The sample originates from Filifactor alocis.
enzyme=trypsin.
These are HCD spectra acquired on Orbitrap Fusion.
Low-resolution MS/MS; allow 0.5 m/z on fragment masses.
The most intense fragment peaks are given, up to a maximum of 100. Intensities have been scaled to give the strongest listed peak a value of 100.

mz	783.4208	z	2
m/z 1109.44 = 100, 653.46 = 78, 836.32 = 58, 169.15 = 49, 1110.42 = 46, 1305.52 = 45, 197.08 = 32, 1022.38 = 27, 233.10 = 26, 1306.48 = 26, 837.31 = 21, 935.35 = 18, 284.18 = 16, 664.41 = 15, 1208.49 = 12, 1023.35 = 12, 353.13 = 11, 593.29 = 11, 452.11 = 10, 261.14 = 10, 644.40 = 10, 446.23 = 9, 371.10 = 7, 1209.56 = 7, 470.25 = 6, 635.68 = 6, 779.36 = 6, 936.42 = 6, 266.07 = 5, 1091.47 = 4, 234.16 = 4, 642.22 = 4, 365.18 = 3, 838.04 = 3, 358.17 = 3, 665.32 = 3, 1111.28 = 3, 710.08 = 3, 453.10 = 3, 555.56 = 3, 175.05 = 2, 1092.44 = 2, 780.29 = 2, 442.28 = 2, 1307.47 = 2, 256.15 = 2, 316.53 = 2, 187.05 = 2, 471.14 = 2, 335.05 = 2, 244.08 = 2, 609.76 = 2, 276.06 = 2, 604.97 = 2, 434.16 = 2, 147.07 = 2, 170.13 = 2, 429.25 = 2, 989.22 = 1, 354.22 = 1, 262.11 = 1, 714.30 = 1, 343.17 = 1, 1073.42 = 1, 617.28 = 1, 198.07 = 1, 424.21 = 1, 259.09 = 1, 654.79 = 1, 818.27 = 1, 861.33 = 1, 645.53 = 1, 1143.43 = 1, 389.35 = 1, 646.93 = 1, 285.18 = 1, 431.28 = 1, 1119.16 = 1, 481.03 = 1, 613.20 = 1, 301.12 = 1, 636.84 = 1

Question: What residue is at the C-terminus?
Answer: Arginine (R)

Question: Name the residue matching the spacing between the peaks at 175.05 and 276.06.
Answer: The match is threonine (T): gap 101.01, residue mass 101.05.

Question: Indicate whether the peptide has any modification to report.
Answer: None to report.

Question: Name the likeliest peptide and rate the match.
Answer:
1. FIPVSSVGDAFGLTR	99%

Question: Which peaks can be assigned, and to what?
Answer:
mz,ion
175.05,y1
233.10,a2
244.08,b2-NH3
261.14,b2
276.06,y2
358.17,b3
371.10,y3-H2O
446.23,y4
593.29,y5
644.40,y13-H2O^2+
653.46,y13^2+
664.41,y6
665.32,y6 iso1
779.36,y7
780.29,y7 iso1
836.32,y8
837.31,y8 iso1
935.35,y9
936.42,y9 iso1
1022.38,y10
1023.35,y10 iso1
1091.47,y11-H2O
1109.44,y11
1110.42,y11 iso1
1208.49,y12
1209.56,y12 iso1
1305.52,y13
1306.48,y13 iso1